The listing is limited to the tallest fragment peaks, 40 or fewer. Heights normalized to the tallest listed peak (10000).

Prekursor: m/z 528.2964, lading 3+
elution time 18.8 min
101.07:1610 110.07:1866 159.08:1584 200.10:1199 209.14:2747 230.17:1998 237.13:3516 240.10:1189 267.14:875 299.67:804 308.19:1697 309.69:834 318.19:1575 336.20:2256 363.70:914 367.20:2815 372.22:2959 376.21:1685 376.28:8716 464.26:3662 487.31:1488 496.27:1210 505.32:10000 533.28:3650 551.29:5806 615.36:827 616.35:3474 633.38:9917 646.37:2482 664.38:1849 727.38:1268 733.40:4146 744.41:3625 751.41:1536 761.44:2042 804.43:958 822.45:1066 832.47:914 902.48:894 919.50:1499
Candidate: HVVQSISAQQEK(+229.16) - near certain
Calculated monoisotopic mass: 1581.8678 Da | Precursor mass error: -0.2 ppm | Share of listed intensity explained: 94% | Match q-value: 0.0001 | From protein: ATP synthase subunit b (ATP5PB, A0ABI7Z181) | Location: 252-263 | Stretches of unproven order: H1-V2
What each peak is:
* 101.07 = imm(Q)
* 110.07 = imm(H)
* 159.08 = int SA
* 200.10 = int AQ
* 209.14 = a2
* 230.17 = tag ion
* 237.13 = b2
* 267.14 = b5-H2O++
* 308.19 = y3-H2O++
* 318.19 = b3-H2O
* 336.20 = b3
* 367.20 = b7-H2O++
* 372.22 = y4-H2O++
* 376.21 = b7++
* 376.28 = y1
* 464.26 = b4
* 487.31 = y2-H2O
* 505.32 = y2
* 533.28 = b5-H2O
* 551.29 = b5
* 615.36 = y3-H2O
* 616.35 = y3-NH3
* 633.38 = y3
* 646.37 = b6-H2O
* 664.38 = b6
* 733.40 = b7-H2O
* 744.41 = y4-NH3
* 751.41 = b7
* 761.44 = y4
* 804.43 = b8-H2O
* 822.45 = b8
* 832.47 = y5
* 902.48 = y6-NH3
* 919.50 = y6

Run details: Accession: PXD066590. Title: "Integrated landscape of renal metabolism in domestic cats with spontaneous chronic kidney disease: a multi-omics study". Sample species: Felis catus. The sample: material: kidney medulla. The digest was prepared with trypsin. Note that the instrument was Orbitrap Fusion Lumos.